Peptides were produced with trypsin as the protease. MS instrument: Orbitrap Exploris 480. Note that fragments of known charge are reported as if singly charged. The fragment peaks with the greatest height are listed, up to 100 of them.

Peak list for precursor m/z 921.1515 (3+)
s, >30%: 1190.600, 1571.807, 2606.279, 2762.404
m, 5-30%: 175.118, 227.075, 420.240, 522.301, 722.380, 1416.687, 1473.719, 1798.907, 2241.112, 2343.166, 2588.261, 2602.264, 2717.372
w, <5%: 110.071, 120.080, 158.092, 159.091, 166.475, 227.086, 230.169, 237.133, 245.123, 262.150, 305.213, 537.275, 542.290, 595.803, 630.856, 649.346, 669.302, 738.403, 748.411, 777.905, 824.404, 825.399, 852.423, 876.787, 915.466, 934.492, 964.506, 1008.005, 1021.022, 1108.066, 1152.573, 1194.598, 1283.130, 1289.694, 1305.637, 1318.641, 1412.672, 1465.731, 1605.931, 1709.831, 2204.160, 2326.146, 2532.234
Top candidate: [+304.2071]-DQTVWTPRPADPELEAEFLSR, good
Molecular formula: C117[13C]7H190N30[15N]2O39
Theoretical neutral mass: 2760.4043 Da
Explained intensity: 40%
Precursor neutral mass: 2760.433 Da
Order not fixed by the main ion series: Q2-T3, T6-R8, P9-A10, P12-E13, L14-E15, A16-E17, F18-L19
Fragment annotation: 1190.600 y_10 | 1571.807 b_11 | 522.301 y_4 | 722.380 y_6 | 175.118 y_1 | 420.240 b_1 | 1473.719 y_13 | 1709.831 y_15-NH3 | 964.506 y_8 | 748.411 b_4 | 649.346 b_3 | 120.080 Imm-F | 915.466 precursor-NH3+++ | 1305.637 y_11 | 669.302 internal PELEAE | 305.213 tag ion | 245.123 y_2-NH3 | 159.091 Imm-W | 158.092 y_1-NH3 | 537.275 internal PRPAD | 934.492 b_5 | 595.803 y_10++ | 262.150 y_2